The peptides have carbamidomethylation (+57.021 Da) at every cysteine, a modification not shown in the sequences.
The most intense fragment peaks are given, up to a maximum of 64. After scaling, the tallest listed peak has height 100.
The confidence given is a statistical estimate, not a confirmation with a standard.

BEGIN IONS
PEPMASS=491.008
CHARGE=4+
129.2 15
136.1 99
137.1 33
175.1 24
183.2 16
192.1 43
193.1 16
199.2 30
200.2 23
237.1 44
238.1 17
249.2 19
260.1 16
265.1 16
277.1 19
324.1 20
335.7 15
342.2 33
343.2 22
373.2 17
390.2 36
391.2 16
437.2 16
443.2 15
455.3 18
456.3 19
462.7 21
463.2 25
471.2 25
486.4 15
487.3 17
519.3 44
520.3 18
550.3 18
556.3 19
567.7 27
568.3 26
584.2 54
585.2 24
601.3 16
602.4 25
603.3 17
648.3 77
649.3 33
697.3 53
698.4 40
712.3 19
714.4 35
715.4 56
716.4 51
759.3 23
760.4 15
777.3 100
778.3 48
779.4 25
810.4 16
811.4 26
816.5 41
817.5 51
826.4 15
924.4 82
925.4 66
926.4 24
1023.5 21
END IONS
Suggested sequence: LIGHEFIQVFEEESKR
Reliability: near certain
Modified residues: none
Theoretical neutral mass: 1960.0054 Da
Share of listed intensity explained: 36%
Bond coverage: 10 of 15
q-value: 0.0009
From protein: GMP synthase [glutamine-hydrolyzing] (guaA, Q117L8)
Organism: Trichodesmium erythraeum
Residues whose order the peaks leave open: L1-E5, S14-K15
Fragment ions: 175.1 -> y1, 390.2 -> y3, 519.3 -> y4, 260.1 -> y4^2+, 648.3 -> y5, 777.3 -> y6, 924.4 -> y7, 462.7 -> y7^2+, 1023.5 -> y8, 342.2 -> y8^3+, 550.3 -> b5, 697.3 -> b6, 810.4 -> b7, 373.2 -> y3-NH3, 759.3 -> y6-H2O, 199.2 -> a2, 520.3 -> y4 13C, 649.3 -> y5 13C, 778.3 -> y6 13C

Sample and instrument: Sample species: Trichodesmium erythraeum IMS101. The digest was prepared with trypsin. The mass spectrometer used for acquisition was Orbitrap Fusion. Expect fragment mass errors of up to 0.5 m/z.